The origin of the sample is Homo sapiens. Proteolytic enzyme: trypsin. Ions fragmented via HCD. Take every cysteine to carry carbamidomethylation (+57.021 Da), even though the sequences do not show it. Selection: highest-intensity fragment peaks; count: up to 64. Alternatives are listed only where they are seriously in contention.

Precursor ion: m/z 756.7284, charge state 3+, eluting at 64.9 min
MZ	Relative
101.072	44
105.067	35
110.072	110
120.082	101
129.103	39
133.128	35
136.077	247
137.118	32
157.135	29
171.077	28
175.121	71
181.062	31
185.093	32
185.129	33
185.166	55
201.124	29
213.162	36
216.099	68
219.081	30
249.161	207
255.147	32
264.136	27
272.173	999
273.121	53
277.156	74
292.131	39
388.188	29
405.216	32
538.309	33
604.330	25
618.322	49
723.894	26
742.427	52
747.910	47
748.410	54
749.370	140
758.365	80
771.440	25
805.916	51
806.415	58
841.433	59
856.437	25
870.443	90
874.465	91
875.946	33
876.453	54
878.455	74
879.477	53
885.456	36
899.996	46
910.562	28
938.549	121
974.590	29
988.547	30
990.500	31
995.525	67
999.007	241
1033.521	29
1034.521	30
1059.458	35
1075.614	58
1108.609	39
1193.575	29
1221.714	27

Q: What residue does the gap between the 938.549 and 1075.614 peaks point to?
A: The difference is 137.065, which corresponds to histidine (H), residue mass 137.059.

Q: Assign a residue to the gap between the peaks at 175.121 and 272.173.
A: A gap of 97.052 fits proline (P), residue mass 97.053.

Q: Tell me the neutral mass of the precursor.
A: (m/z − 1.00728) × 3 = 2267.163 Da.

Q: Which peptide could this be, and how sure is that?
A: LASSIRNPVHCFDLASLDPR
Chance of being right: 99%

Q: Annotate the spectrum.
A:
y2	272.173
b18 2+	999.007
b13 2+	749.370
b9	938.549
imm H	110.072
imm F	120.082
y1	175.121
b15 2+	841.433
b10	1075.614
b14 2+ isotope	806.415
b16-H2O 2+ isotope	876.453
b7	742.427
b14 2+	805.916
b11 2+	618.322
b2	185.129
b10 2+	538.309
b16-H2O 2+	875.946
y2-NH3	255.147
b18-NH3 2+	990.500
y10	1193.575
internal SI	201.124
a2	157.135
y7	771.440

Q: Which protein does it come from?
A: Ribosomal RNA-processing protein 8 (RRP8, O43159), residues 322 to 341.

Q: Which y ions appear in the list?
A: y1, y2, y7 and y10.